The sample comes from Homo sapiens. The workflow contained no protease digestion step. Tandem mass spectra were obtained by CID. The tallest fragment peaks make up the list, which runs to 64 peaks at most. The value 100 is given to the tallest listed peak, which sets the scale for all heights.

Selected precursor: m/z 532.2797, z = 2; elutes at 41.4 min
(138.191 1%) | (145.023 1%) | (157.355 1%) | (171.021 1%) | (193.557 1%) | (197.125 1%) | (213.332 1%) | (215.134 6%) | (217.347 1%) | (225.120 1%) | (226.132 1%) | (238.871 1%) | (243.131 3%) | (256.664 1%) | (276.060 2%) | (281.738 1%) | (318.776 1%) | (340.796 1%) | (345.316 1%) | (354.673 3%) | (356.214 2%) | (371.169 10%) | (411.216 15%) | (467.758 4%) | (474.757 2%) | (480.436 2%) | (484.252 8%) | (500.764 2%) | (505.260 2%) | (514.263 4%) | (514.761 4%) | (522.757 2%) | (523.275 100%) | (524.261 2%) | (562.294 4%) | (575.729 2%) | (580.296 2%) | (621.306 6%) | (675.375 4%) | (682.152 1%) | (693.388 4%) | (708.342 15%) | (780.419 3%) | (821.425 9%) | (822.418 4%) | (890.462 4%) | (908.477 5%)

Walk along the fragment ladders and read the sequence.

The 2+ precursor at m/z 532.2797 corresponds to a neutral mass of 1062.545 Da.

y ladder from the C-terminus, baseline water + proton = 19.018:
y ion 371.169: +352.151 = an unassigned stretch
y ion 484.252: +113.083 = L/I
y ion 621.306: +137.054 = H
y ion 708.342: +87.036 = S
y ion 821.425: +113.083 = L/I
Last y ion to whole peptide (MH+): 242.13 = possibly E + L/I, or K + N (order not shown)

b ions: N-terminus first, starting mass one proton (1.007):
b2 243.131: +242.124 = possibly E + L/I, or K + N (order not shown)
b3 356.214: +113.083 = L/I
b5 580.296: +224.082 = possibly H + S (order not shown)
b6 693.388: +113.092 = L/I
b7 780.419: +87.031 = S
b8 908.477: +128.058 = Q
From the final b ion to the whole peptide (MH+ minus water): 137.06 = H

These singly charged ions give only part of the sequence: [gap 242.124]LSHLSQH. L = Leu or Ile.

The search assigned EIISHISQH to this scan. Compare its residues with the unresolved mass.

242.124: EI, 242.127 by calculation
The whole peptide comes to 1062.546 Da, against 1062.545 measured.

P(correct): 99%
Peak identities: a2 (215.134) | b2-H2O (225.120) | b2 (243.131) | y6²⁺ (354.673) | b3 (356.214) | y3 (371.169) | y7²⁺ (411.216) | y8²⁺ (467.758) | y4 (484.252) | parent-H2O²⁺ (523.275) | b5-H2O (562.294) | b5 (580.296) | y5 (621.306) | b6-H2O (675.375) | b6 (693.388) | y6 (708.342) | b7 (780.419) | y7 (821.425) | b8-H2O (890.462) | b8 (908.477)